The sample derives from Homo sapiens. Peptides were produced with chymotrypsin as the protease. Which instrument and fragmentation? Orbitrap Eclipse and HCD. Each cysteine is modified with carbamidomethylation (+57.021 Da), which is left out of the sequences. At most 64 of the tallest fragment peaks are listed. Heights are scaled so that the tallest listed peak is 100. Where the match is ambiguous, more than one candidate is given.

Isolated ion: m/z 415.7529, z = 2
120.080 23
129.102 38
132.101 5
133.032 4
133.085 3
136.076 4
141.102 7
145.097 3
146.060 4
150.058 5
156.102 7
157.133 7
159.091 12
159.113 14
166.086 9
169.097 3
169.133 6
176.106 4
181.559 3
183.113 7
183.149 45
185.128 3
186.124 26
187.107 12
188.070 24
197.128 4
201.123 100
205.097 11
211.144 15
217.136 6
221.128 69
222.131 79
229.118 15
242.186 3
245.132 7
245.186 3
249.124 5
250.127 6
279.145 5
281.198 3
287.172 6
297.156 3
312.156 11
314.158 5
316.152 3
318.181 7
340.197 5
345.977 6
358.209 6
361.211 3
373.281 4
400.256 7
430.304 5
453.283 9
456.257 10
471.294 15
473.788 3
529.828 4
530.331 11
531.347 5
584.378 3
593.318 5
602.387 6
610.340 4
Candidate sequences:
- DIATGKLL: 98%
Modifications: none; Formula: C37H67N9O12; Monoisotopic mass: 829.4909 Da; Explained intensity: 19%; Bond coverage: 6 of 7; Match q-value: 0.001; Organism: Homo sapiens; Neutral mass: 829.491 Da; Residues whose order the peaks leave open: D1-I2
Assignments:
- 132.101: y1
- 245.186: y2
- 373.281: y3
- 430.304: y4
- 531.347: y5
- 602.387: y6
- 229.118: b2
- 584.378: y6-H2O
- 201.123: a2